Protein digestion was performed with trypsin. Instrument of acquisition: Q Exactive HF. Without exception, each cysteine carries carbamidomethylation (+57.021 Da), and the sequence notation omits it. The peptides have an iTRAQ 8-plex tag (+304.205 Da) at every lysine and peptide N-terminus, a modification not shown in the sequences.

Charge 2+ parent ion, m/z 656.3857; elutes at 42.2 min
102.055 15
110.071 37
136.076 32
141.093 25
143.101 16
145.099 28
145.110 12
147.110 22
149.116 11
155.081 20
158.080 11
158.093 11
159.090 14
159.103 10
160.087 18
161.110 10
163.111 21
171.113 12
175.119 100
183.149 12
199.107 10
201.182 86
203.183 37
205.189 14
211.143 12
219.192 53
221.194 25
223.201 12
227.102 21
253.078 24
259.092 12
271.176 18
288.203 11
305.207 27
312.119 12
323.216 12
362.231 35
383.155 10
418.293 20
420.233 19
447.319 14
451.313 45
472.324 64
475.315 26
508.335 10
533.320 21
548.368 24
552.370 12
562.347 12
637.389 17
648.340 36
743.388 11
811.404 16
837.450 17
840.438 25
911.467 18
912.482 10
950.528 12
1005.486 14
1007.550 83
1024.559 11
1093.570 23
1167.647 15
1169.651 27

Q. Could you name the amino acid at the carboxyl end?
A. The residue is arginine (R).

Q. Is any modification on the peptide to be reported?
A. None to report.

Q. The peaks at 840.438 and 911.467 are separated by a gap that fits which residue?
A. The peaks are 71.029 apart, matching alanine (A) with residue mass 71.037.

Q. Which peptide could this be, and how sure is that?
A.
  GLSYDAILR | 99%

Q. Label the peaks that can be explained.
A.
| m/z | ion |
|---|---|
| 136.076 | imm(Y) |
| 158.093 | y1-NH3 |
| 175.119 | y1 |
| 271.176 | y2-NH3 |
| 288.203 | y2 |
| 362.231 | b1 |
| 447.319 | a2 |
| 472.324 | y4 |
| 475.315 | b2 |
| 562.347 | b3 |
| 837.450 | y7 |
| 840.438 | b5 |
| 911.467 | b6 |
| 950.528 | y8 |
| 1024.559 | b7 |

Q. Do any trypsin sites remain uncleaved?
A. Missed sites: 0.

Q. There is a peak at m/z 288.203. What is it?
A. You are looking at y2 at m/z 288.203, which corresponds to the last 2 residues (LR), charge 1+.